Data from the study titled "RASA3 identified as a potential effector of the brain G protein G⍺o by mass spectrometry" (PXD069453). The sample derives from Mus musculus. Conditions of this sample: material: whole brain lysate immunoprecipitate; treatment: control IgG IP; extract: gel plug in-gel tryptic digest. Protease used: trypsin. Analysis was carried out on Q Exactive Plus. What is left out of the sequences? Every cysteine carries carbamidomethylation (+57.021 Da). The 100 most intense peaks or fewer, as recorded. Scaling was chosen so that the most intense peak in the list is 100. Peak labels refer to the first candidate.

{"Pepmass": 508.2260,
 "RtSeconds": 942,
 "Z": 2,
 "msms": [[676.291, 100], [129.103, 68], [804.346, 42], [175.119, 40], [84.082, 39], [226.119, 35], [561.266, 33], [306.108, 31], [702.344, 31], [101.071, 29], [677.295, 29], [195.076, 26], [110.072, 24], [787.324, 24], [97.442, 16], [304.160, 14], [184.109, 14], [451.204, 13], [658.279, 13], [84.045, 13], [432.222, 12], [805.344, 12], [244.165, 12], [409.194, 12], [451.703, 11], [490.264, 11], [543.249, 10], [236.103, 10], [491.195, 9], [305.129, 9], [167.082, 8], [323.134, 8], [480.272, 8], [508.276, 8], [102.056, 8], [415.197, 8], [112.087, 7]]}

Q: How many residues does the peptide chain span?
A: 8 residues long.

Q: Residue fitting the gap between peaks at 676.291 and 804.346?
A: The match is glutamine (Q): gap 128.055, residue mass 128.059.

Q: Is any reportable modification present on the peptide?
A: No, nothing to report.

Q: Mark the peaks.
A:
ion	m/z
y1+	175.119
y2+	304.160
y3+	432.222
y4+	561.266
y5+	676.291
y6+	804.346
y7++	451.204
y3-NH3+	415.197
y4-H2O+	543.249
y5-H2O+	658.279
y6-NH3+	787.324
b2-NH3+	195.076
b3-NH3+	323.134
a2+	184.109
internal-PQ	226.119
E-H2O immonium	84.045
Q immonium	101.071
E immonium	102.056
R-NH3 immonium	112.087
y7++ M+1	451.703
y5+ M+1	677.295
y6+ M+1	805.344

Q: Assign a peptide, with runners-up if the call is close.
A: NPQDEQER 0.99